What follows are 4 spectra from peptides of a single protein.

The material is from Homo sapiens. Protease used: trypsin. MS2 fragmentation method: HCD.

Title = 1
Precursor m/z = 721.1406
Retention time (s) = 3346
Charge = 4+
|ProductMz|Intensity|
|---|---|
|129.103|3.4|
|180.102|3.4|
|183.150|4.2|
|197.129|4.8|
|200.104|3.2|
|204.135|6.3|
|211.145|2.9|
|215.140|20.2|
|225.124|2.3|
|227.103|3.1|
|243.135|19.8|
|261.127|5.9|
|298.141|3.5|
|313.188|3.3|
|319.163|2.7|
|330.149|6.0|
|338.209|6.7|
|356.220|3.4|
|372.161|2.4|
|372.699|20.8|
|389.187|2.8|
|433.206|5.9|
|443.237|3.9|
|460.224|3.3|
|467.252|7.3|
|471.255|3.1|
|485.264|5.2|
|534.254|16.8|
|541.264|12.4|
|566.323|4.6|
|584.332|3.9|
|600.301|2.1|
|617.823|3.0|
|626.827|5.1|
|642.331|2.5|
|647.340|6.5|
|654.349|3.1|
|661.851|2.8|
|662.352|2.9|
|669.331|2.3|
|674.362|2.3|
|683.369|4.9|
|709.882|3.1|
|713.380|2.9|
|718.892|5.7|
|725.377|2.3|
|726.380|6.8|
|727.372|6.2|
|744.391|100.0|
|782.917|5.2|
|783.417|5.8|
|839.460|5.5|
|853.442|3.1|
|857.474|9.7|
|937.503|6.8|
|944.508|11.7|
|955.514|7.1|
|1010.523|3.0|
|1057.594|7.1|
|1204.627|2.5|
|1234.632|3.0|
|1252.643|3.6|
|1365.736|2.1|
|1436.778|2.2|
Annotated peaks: 129.103 = y1-H2O, 183.150 = int IP-CO, 200.104 = int AQ, 204.135 = y2, 211.145 = int IP, 215.140 = a2, 225.124 = b2-H2O, 227.103 = int PE, 243.135 = b2, 261.127 = int LM[+15.9949], 298.141 = int PEA, 313.188 = int LAQ, 319.163 = y3, 338.209 = b3-H2O, 356.220 = b3, 372.699 = y7²⁺, 389.187 = int QLM[+15.9949], 433.206 = y4, 460.224 = int AQLM[+15.9949], 467.252 = b4-H2O, 471.255 = int VQKD, 485.264 = b4, 534.254 = y5, 541.264 = int PLTND, 566.323 = b5-H2O, 584.332 = b5, 617.823 = b11-H2O²⁺, 626.827 = b11²⁺, 647.340 = y6, 674.362 = b12-H2O²⁺, 683.369 = b12²⁺, 709.882 = b13-H2O²⁺, 718.892 = b13²⁺, 726.380 = y7-H2O, 727.372 = y7-NH3, 744.391 = y7, 782.917 = b14²⁺, 783.417 = b14²⁺+i, 839.460 = b15²⁺, 857.474 = y8, 937.503 = b8-H2O, 944.508 = y9, 955.514 = b8, 1057.594 = y10, 1204.627 = y11, 1234.632 = b11-H2O, 1252.643 = b11, 1365.736 = b12, 1436.778 = b13
Match: EIIEVQKDPEALAQLM[+15.9949]LSIPLTNDGK 99%

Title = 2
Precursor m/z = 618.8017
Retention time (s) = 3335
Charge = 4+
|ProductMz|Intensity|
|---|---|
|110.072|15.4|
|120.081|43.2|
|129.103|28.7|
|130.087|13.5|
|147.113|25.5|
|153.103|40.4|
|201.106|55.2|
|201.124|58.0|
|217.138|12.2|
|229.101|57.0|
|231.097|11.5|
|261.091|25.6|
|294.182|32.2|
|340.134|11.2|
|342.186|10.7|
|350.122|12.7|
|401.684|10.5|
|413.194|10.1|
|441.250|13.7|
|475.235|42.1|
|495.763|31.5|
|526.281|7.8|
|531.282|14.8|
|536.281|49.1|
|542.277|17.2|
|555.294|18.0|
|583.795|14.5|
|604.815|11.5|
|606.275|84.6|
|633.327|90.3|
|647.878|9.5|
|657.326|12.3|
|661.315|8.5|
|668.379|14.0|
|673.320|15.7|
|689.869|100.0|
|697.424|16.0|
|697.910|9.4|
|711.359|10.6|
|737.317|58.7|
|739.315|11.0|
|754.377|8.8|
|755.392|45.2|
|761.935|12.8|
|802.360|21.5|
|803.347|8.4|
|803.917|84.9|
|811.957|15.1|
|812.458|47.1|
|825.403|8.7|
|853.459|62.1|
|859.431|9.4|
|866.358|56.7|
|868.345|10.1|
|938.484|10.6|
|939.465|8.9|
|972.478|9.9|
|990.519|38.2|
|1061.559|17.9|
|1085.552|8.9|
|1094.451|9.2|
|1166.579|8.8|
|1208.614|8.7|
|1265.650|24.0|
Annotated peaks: 110.072 = H immonium, 120.081 = F immonium, 129.103 = y1-H2O, 130.087 = y1-NH3, 147.113 = y1, 201.106 = int PM-CO, 229.101 = int PM, 261.091 = int ME, 294.182 = y2, 342.186 = int PMI, 350.122 = int M[+15.9949]AM, 413.194 = int GFAH, 441.250 = y3, 475.235 = b4, 495.763 = y8²⁺, 531.282 = y9²⁺, 536.281 = y14³⁺, 542.277 = b5-CH4SO, 555.294 = y4, 604.815 = y10²⁺, 606.275 = b5, 633.327 = y11²⁺, 668.379 = y5, 673.320 = b6-CH4SO, 689.869 = y12²⁺, 737.317 = b6, 755.392 = y13²⁺, 802.360 = b7-CH4SO, 803.917 = y14²⁺, 853.459 = y7, 859.431 = y15-H2O²⁺, 866.358 = b7, 990.519 = y8, 1061.559 = y9, 1094.451 = b9, 1208.614 = y10, 1265.650 = y11
Match: KQM[+15.9949]AMMEPMIGFAHGQINFFK 98%

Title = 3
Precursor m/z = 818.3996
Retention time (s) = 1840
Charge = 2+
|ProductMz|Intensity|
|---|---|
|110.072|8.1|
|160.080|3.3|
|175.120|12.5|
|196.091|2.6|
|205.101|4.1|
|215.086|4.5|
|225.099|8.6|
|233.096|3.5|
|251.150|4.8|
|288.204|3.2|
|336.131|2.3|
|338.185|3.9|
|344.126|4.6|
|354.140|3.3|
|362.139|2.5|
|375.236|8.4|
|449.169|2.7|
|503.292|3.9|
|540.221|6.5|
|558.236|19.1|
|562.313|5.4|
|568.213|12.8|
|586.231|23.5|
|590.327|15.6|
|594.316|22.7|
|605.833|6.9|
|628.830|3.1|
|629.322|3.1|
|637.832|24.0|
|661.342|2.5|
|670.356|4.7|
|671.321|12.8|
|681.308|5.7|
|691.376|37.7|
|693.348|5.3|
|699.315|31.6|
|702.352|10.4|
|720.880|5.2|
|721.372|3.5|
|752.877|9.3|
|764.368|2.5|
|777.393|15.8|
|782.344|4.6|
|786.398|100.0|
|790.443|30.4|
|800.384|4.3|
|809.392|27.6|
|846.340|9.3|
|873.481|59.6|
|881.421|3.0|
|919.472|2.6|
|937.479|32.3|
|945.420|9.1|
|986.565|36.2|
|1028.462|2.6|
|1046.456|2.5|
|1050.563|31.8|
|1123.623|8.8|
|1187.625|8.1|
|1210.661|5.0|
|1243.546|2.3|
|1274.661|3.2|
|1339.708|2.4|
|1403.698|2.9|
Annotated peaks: 110.072 = H immonium, 175.120 = y1, 205.101 = a2, 215.086 = b2-H2O, 225.099 = int SH, 233.096 = b2, 251.150 = int HL, 288.204 = y2, 336.131 = int ESH-H2O, 338.185 = int SHL, 344.126 = b3-H2O, 354.140 = int ESH, 362.139 = b3, 375.236 = y3, 449.169 = b4, 503.292 = y4, 558.236 = a5, 562.313 = y10-CH4SO²⁺, 586.231 = b5, 590.327 = y5, 594.316 = y10²⁺, 605.833 = y11-CH4SO²⁺, 628.830 = y11-H2O²⁺, 629.322 = y11-NH3²⁺, 637.832 = y11²⁺, 670.356 = y12-CH4SO²⁺, 671.321 = a6, 681.308 = b6-H2O, 691.376 = y6, 693.348 = y12-H2O²⁺, 699.315 = b6, 702.352 = y12²⁺, 720.880 = y13-CH4SO²⁺, 752.877 = y13²⁺, 786.398 = parent-CH4SO²⁺, 790.443 = y7, 809.392 = parent-H2O²⁺, 873.481 = y8-CH4SO, 881.421 = b8-CH4SO, 919.472 = y8-H2O, 937.479 = y8, 945.420 = b8, 986.565 = y9-CH4SO, 1028.462 = b9-H2O, 1050.563 = y9, 1123.623 = y10-CH4SO, 1187.625 = y10, 1210.661 = y11-CH4SO, 1243.546 = b11-H2O, 1274.661 = y11, 1339.708 = y12-CH4SO, 1403.698 = y12
Match: MTESHLM[+15.9949]VTSQSLR 99%

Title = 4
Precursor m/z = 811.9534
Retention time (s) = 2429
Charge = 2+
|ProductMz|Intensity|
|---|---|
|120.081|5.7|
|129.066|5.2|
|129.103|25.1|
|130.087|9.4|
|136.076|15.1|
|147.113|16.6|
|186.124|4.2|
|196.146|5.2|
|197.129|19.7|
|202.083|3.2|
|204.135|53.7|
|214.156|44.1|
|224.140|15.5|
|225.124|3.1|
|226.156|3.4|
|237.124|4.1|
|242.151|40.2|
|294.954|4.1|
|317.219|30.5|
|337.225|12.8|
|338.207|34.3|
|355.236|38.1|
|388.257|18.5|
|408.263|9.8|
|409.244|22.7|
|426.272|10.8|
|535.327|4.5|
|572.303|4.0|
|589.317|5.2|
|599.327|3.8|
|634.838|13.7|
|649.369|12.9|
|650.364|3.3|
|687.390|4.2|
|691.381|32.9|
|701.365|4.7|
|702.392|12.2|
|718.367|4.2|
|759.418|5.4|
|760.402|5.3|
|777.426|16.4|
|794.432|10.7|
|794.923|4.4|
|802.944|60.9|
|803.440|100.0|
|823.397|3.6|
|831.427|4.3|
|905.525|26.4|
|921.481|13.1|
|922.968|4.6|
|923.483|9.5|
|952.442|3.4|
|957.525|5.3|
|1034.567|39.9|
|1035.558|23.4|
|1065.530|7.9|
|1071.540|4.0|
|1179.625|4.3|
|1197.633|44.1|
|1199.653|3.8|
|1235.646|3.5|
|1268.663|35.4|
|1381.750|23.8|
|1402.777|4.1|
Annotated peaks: 120.081 = F immonium, 129.103 = y1-H2O, 130.087 = y1-NH3, 136.076 = Y immonium, 147.113 = y1, 186.124 = y2-H2O, 204.135 = y2, 214.156 = a2, 224.140 = b2-H2O, 225.124 = b2-NH3, 242.151 = b2, 317.219 = y3, 337.225 = b3-H2O, 338.207 = b3-NH3, 355.236 = b3, 388.257 = y4, 408.263 = b4-H2O, 409.244 = b4-NH3, 426.272 = b4, 535.327 = y5, 634.838 = y11²⁺, 649.369 = y6, 691.381 = y12²⁺, 760.402 = y7-NH3, 777.426 = y7, 802.944 = parent-H2O²⁺, 803.440 = parent-NH3²⁺, 905.525 = y8, 1034.567 = y9, 1179.625 = y10-H2O, 1197.633 = y10, 1235.646 = b10, 1268.663 = y11, 1381.750 = y12
Match: QLLAYEKQNFALGK 99%

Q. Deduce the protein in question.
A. DCC-interacting protein 13-beta (APPL2, Q8NEU8).

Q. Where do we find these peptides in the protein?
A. QLLAYEKQNFALGK (64-77), KQMAMMEPMIGFAHGQINFFK (192-212), MTESHLMVTSQSLR (532-545), EIIEVQKDPEALAQLMLSIPLTNDGK (614-639).

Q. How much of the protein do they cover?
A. Residue count: 75 covered of 664 total (11%).